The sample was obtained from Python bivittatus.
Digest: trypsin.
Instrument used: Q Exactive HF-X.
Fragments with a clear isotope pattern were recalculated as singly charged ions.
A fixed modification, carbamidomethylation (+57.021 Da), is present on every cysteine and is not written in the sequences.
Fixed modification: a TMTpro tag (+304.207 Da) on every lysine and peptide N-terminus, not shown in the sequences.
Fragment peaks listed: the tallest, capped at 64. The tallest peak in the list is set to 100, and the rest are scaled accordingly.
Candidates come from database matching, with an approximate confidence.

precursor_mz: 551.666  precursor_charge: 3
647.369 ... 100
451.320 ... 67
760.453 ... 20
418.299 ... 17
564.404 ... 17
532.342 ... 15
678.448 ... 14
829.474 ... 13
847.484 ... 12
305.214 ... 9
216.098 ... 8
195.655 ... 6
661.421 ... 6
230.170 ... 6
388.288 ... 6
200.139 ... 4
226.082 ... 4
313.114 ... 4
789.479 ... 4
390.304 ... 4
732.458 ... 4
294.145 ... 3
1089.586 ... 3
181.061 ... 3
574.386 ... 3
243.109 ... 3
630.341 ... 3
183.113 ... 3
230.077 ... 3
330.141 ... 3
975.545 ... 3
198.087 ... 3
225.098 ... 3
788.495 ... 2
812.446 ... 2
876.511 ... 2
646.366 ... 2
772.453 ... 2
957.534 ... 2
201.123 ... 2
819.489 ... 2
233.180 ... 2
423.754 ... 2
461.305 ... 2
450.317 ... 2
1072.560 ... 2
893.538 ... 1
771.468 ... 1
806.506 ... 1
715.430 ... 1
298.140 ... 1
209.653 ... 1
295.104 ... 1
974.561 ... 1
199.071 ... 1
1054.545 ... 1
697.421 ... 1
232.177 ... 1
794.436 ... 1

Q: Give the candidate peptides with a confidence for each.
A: INDLSQNIK
How sure: confident, 99%

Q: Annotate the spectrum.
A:
ion	m/z
int. LS-H2O	183.113
int. SQ-H2O	198.087
int. LS	201.123
int. SQ	216.098
int. ND	230.077
int. QN	243.109
cleaved tag	305.214
int. SQN	330.141
a1+	390.304
b1+	418.299
y1+	451.320
b2+	532.342
y2+	564.404
b3-NH3+	630.341
b3+	647.369
y3-NH3+	661.421
y3+	678.448
a4+	732.458
b4+	760.453
y4-H2O+	788.495
y4-NH3+	789.479
y4+	806.506
a5+	819.489
b5-H2O+	829.474
b5+	847.484
y5-NH3+	876.511
y5+	893.538
b6-H2O+	957.534
b6+	975.545
b7-NH3+	1072.560
b7+	1089.586

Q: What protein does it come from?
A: Laminin subunit alpha-2 (LAMA2, A0A9F5ICV6), residues 1333 to 1341.

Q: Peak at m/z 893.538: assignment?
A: mz=893.538; ion=y5+; description=the last 5 residues (SQNIK), charge 1+

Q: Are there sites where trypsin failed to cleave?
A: No, none.